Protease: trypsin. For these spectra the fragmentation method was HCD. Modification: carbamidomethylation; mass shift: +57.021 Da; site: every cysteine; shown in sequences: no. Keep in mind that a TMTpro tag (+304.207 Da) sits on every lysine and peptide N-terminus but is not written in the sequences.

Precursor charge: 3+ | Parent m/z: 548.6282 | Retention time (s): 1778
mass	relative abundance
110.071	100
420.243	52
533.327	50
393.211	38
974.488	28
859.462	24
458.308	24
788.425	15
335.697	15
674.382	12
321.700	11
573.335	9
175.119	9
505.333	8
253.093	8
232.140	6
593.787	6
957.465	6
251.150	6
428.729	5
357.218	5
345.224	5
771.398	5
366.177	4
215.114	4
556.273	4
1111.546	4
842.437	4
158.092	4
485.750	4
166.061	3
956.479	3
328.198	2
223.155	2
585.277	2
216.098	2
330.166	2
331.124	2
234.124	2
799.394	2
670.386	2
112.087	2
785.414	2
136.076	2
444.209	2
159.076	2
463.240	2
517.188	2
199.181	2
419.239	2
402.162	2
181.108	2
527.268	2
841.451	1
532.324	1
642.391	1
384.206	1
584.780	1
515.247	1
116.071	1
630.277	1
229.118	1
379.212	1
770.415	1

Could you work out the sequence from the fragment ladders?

The precursor ion at m/z 548.6282 carries charge 3+, so its neutral mass is 1642.863 Da.

y ions: C-terminus first, starting mass water plus a proton (19.018):
y1 175.119: +156.101 = R
y2 232.140: +57.021 = G
y3 345.224: +113.084 = L/I
y4 458.308: +113.084 = L/I
y5 573.335: +115.027 = D
y6 674.382: +101.047 = T
y7 788.425: +114.043 = N
y8 859.462: +71.037 = A
y9 974.488: +115.026 = D
y10 1111.546: +137.058 = H
Delta (MH+ - last y): 532.32 = a gap consistent with D + L/I, or E + V, after taking off the terminal +304.21

b ladder, read from the N-terminal end, beginning with a proton (1.007):
b1 420.243: +419.236 = D with the terminal +304.21
b2 533.327: +113.084 = L/I
b3 670.386: +137.059 = H
b4 785.414: +115.028 = D

The spectrum matches DLHDANTDLIGR, whose calculated mass is 1642.860 Da. Telling L from I takes more than these masses.

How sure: very strong, 99%
Peak identities: y1 (175.119), y2 (232.140), y3 (345.224), y4 (458.308), y5 (573.335), y6 (674.382), y7 (788.425), y8 (859.462), y9 (974.488), y10 (1111.546), y10++ (556.273), b1 (420.243), b2 (533.327), b3 (670.386), b3++ (335.697), b4 (785.414), b4++ (393.211), b5++ (428.729), b6++ (485.750), b8++ (593.787), y1-NH3 (158.092), y2-NH3 (215.114), y3-NH3 (328.198), y7-H2O (770.415), y7-NH3 (771.398), y8-H2O (841.451), y8-NH3 (842.437), y9-H2O (956.479), y9-NH3 (957.465), b4-H2O++ (384.206), b7-H2O++ (527.268), b8-H2O++ (584.780), b8-NH3++ (585.277), a2 (505.333), a3 (642.391), internal NT (216.098), internal LH-CO (223.155), internal DL (229.118), internal LH (251.150), internal HD (253.093), internal TDL (330.166), internal NTD (331.124), internal LHD (366.177), internal DANT (402.162), internal NTDL (444.209), imm. H (110.071), imm. R-NH3 (112.087)